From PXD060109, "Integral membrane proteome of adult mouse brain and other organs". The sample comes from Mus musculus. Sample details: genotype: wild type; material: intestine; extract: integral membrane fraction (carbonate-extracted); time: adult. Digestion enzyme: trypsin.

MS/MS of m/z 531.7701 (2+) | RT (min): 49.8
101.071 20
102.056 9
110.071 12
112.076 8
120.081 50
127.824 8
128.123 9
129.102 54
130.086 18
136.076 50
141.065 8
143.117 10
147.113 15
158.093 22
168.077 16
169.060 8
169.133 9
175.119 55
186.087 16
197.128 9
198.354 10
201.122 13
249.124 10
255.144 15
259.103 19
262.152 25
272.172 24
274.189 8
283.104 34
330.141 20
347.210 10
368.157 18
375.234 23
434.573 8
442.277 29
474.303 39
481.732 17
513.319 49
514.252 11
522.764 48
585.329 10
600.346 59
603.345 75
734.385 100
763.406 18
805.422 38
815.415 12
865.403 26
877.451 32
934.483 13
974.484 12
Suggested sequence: QGNYSAGLPR
Chance of being right: 0.99
Could also be: n/a
Modifications: none
Chemical formula: C45H71N15O15
Monoisotopic mass: 1061.5254 Da
Error: +0.2 ppm
Share of listed intensity explained: 40%
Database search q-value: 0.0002
Precursor neutral mass: 1061.526 Da
Peaks accounted for:
175.119	y1 +R
272.172	y2 +P
442.277	y4 +GL
513.319	y5 +A
600.346	y6 +S
763.406	y7 +Y
877.451	y8 +N
186.087	b2 +QG
255.144	y2-NH3
168.077	b2-H2O
169.060	b2-NH3
283.104	b3-NH3
101.071	a1
158.093	a2
522.764	p-H2O(2+)
136.076	imm. Y
Apparently also in the isolation window: GSNAMEVTVR/2 at m/z 532.26, with b3 259.103, y2 274.189, b4 330.141, y3 375.234, y4 474.303, y5 603.345, y6 734.385, y7 805.422